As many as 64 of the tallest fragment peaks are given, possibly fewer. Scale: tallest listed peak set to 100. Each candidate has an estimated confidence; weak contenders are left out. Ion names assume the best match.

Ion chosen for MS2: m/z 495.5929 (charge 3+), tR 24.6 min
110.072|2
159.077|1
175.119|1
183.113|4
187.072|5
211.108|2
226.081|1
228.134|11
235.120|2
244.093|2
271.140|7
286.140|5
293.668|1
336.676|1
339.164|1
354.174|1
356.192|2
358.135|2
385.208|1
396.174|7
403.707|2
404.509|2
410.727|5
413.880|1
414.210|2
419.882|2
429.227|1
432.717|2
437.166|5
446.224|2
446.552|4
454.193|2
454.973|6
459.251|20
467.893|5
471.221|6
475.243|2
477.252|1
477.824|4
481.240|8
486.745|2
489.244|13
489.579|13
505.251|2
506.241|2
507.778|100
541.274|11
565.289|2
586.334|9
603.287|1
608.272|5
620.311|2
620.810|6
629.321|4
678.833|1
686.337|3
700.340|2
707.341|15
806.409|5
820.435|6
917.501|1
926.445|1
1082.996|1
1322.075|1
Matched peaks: 175.12 is y1+ +R | 586.33 is y5+ | 293.67 is y5++ | 820.44 is y7+ +PH | 410.73 is y7++ | 917.50 is y8+ +P | 459.25 is y8++ | 507.78 is y9++ +P | 565.29 is y10++ +D | 629.32 is y11++ +Q | 419.88 is y11+++ | 686.34 is y12++ +N | 228.13 is b2+ +LN | 356.19 is b3+ +Q | 471.22 is b4+ +D | 620.31 is y11-H2O++ | 620.81 is y11-NH3++ | 211.11 is b2-NH3+ | 339.16 is b3-NH3+ | 454.19 is b4-NH3+ | 489.58 is precursor-H2O+++ | 235.12 is internal PH | 244.09 is internal QD | 358.14 is internal NQD | 429.23 is internal PPPH | 110.07 is imm(H)
Leading candidate: LNQDPPPHPSNLR 99%
PTMs: none; Chemical formula: C64H101N21O20; Intensity explained: 59%; Backbone bonds with an ion: 8 of 12; Organism: Homo sapiens; Observed mass: 1483.757 Da; Order taken from the database: P7-H8, P9-L12

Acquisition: Source organism: Homo sapiens. Fragmented by HCD.